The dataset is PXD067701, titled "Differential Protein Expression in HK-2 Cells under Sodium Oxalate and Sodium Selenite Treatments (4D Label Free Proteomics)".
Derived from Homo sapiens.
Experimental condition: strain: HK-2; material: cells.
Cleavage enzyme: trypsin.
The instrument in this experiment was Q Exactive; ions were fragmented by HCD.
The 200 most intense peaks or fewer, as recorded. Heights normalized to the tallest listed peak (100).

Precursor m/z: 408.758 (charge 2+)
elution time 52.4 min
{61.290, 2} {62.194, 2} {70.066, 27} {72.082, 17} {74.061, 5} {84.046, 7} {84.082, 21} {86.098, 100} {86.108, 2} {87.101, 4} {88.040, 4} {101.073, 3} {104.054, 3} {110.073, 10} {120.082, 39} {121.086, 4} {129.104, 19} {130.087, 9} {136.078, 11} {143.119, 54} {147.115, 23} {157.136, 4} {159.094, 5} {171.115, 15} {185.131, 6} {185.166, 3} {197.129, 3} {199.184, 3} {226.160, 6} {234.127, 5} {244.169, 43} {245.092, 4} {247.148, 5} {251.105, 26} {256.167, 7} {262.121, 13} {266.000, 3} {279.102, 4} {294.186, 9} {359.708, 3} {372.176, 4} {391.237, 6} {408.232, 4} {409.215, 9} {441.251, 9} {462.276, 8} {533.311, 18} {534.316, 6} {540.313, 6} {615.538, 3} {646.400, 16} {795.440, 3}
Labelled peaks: 86.10: L/I immonium, 143.12: a2, 244.17: y2, 120.08: F immonium, 70.07: P immonium, 147.12: y1, 84.08: K-NH3 immonium, 129.10: y1-H2O, 533.31: y5, 646.40: y6, 171.12: b2, 130.09: y1-NH3, 462.28: y4, 256.17: internal-LAA, 185.13: internal-LA, 534.32: y5 isotope, 391.24: y3, 87.10: L/I immonium isotope, 157.14: internal-LA-CO, 121.09: F immonium isotope
Ranking:
1. GLLAAFPK	high, 99%
PTMs: none; Formula: C40H65N9O9; Monoisotopic mass: 815.4905 Da; Matched intensity: 69%; Cleavages seen: 6 of 7; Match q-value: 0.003; Taxon: Homo sapiens; Neutral mass: 815.501 Da; Cleavage: one end was not made by the enzyme